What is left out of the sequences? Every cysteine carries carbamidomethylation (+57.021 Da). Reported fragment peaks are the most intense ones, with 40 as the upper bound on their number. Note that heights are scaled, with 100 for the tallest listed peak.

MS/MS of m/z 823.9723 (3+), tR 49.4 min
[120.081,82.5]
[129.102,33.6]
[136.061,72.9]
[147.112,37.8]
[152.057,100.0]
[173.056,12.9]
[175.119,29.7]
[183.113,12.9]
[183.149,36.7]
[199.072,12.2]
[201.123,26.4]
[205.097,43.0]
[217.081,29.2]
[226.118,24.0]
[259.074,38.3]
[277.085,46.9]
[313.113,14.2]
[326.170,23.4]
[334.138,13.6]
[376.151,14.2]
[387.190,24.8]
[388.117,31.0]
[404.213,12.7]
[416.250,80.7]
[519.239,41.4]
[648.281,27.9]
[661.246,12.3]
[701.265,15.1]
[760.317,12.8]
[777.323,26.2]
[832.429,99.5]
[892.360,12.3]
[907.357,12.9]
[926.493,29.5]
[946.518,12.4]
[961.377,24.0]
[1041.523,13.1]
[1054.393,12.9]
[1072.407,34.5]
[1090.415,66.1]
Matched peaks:
147.112	y1 +K
404.213	y3 +QE
519.239	y4 +D
648.281	y5 +E
777.323	y6 +E
892.360	y7 +D
205.097	b2 +FG
334.138	b3 +E
907.357	b8
1054.393	b9 +M(ox)
129.102	y1-H2O
387.190	y3-NH3
961.377	y8-H3PO4
1090.415	y9-H3PO4
661.246	b6-H2O
760.317	b7-H2O
376.151	VEM(ox) internal
120.081	imm(F)
Best candidate: FGESEEVEM(ox)EVES(ph)DEEDQEK (99%)
Formula: C96H145N22O50PS
Precursor mass error: +0.5 ppm
Matched intensity: 39%
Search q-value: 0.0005

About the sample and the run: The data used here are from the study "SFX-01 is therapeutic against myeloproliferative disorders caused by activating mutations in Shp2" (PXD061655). In terms of species, the sample is from Mus musculus. The digestion used trypsin. Data were collected on Q Exactive.